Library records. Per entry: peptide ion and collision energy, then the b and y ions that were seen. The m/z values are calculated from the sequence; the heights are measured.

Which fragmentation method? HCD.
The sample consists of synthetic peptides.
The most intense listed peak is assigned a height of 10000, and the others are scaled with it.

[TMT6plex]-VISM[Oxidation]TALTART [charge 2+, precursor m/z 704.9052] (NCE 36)
[329.239,10000] "b_1" / [632.373,4199] "y_6" / [442.323,4099] "b_2" /
[529.355,1500] "b_3" / [733.420,1300] "y_7" / [347.204,1200] "y_3" /
[645.376,800] "b_10 2+" / [848.475,700] "b_6" / [276.167,500] "y_2" /
[448.251,500] "y_4" / [676.390,500] "b_4" / [1080.572,500] "y_10" /
[561.336,400] "y_5" / [777.438,400] "b_5" / [961.559,400] "b_7" /
[967.488,300] "y_9" / [120.066,100] "y_1" / [367.214,100] "y_7 2+" /
[880.456,100] "y_8"

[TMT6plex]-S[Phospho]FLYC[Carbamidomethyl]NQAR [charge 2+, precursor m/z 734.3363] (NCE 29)
[175.119,10000] "y_1" / [397.169,8999] "b_1" / [811.352,7402] "y_6" /
[1071.504,7300] "y_8" / [648.288,5898] "y_5" / [657.321,5698] "b_3" /
[820.384,4199] "b_4" / [924.436,3701] "y_7" / [488.258,2600] "y_4" /
[246.156,1700] "y_2" / [374.215,1400] "y_3" / [980.415,1100] "b_5" /
[544.237,900] "b_2" / [1094.458,700] "b_6" / [1222.516,700] "b_7" /
[1293.554,600] "b_8"

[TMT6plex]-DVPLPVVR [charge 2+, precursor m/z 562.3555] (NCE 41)
[654.402,10000] "b_4" / [779.514,8799] "y_7" / [345.197,8599] "b_1" /
[175.119,6802] "y_1" / [444.266,6499] "b_2" / [680.445,4900] "y_6" /
[541.318,2300] "b_3" / [470.309,1801] "y_4" / [850.524,1500] "b_6" /
[274.187,700] "y_2" / [751.455,500] "b_5" / [583.393,400] "y_5" /
[949.592,400] "b_7" / [373.256,100] "y_3"

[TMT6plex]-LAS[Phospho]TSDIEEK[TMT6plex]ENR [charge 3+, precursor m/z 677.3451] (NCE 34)
[573.819,10000] "y_7 2+" / [289.162,2900] "y_2" / [725.373,2400] "y_10 2+" /
[452.756,1801] "y_5 2+" / [343.254,1500] "b_1" / [388.235,1500] "y_4 2+" /
[175.119,1400] "y_1" / [414.291,800] "b_2" / [631.333,700] "y_8 2+" /
[884.396,700] "b_6" / [674.849,600] "y_9 2+" / [517.277,500] "y_6 2+" /
[871.437,500] "b_11 2+" / [928.458,400] "b_12 2+" / [418.204,200] "y_3" /
[775.462,100] "y_4"

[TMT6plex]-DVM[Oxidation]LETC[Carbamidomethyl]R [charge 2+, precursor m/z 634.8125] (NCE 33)
[345.197,10000] "b_1" / [436.197,9375] "y_3" / [175.119,7876] "y_1" /
[833.428,5127] "b_5" / [444.266,4250] "b_2" / [591.301,3250] "b_3" /
[924.428,2000] "y_7" / [335.150,1750] "y_2" / [678.324,1500] "y_5" /
[704.385,1500] "b_4" / [934.475,1375] "b_6" / [825.359,1250] "y_6" /
[565.240,1125] "y_4" / [1094.506,875] "b_7"